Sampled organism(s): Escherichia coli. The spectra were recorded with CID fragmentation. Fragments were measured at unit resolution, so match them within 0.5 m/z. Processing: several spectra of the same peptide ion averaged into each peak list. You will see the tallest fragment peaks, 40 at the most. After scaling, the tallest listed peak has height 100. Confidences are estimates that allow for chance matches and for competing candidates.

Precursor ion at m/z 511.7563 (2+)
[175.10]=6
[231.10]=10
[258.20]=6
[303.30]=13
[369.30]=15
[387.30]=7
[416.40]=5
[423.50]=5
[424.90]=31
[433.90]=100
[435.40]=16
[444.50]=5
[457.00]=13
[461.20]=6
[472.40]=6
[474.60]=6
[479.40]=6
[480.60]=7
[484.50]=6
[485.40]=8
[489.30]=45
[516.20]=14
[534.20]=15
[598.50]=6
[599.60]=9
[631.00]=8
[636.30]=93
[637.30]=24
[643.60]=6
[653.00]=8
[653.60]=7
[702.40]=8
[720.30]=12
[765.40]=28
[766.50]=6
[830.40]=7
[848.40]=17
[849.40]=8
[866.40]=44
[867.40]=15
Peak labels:
y1: 175.10
y2: 303.30
y3: 489.30
y4: 636.30
y5: 765.40
y6: 866.40
y6 2+: 433.90
b3: 258.20
b4: 387.30
b5: 534.20
b6: 720.30
b7: 848.40
y6-H2O 2+: 424.90
b5-H2O: 516.20
b6-H2O: 702.40
b7-H2O: 830.40
y4 isotope: 637.30
y5 isotope: 766.50
y6 isotope: 867.40
Plausible peptides:
#1 GVTEFWQR: very high, 99%
Mods: none
Elemental formula: C47H67N13O13
Calculated mass: 1021.4981 Da
Bond coverage: 6 of 7
Protein match: Protein NrdI (nrdI, P0A772)
Residues: 124-131
Protein's organism: Escherichia coli
Order not fixed by the main ion series: G1-V2